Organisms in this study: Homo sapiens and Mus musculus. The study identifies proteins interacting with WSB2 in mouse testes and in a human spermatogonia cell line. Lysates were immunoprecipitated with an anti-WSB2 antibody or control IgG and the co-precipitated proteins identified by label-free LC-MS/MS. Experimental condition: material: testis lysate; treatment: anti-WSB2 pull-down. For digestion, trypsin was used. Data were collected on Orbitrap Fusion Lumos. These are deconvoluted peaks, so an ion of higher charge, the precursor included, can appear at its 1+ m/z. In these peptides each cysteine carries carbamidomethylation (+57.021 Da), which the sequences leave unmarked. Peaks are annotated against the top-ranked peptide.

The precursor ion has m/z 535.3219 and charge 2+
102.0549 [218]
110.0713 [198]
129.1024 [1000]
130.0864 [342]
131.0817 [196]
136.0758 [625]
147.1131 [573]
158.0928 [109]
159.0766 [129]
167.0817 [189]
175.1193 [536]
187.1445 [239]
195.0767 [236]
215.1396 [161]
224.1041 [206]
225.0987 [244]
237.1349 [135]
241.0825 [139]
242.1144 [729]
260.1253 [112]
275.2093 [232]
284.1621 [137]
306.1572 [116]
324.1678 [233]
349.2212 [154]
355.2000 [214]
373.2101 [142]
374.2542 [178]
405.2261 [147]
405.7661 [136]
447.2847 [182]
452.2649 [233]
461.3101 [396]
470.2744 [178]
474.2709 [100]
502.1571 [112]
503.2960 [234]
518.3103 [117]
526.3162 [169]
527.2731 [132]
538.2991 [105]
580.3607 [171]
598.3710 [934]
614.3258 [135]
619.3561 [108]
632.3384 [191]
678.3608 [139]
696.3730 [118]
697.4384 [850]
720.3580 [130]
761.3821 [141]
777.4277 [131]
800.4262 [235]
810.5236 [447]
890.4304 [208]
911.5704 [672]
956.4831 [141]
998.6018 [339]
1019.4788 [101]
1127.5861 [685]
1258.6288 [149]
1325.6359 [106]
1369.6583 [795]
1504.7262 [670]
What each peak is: 147.1131 (y1), 275.2093 (y2), 461.3101 (y4), 598.3710 (y5), 697.4384 (y6), 349.2212 (y6 2+), 810.5236 (y7), 405.7661 (y7 2+), 911.5704 (y8), 998.6018 (y9), 159.0766 (b2), 260.1253 (b3), 373.2101 (b4), 696.3730 (b7), 129.1024 (y1-H2O), 130.0864 (y1-NH3), 580.3607 (y5-H2O), 447.2847 (y8-H2O 2+), 242.1144 (b3-H2O), 355.2000 (b4-H2O), 678.3608 (b7-H2O), 777.4277 (b8-H2O), 131.0817 (a2), 526.3162 (p-H2O 2+), 187.1445 (int. TL-CO), 215.1396 (int. TL), 225.0987 (int. HS), 237.1349 (int. VH), 306.1572 (int. VHS-H2O), 324.1678 (int. VHS), 452.2649 (int. HSVK), 110.0713 (imm. H)
Call: ASTLVHSVKK, secure
Molecular formula: C47H84N14O14
Error: +0.1 ppm
Explained intensity: 57%
Cleavages seen: 9 of 9
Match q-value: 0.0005
Termini: one end was not made by the enzyme
Order taken from the database: none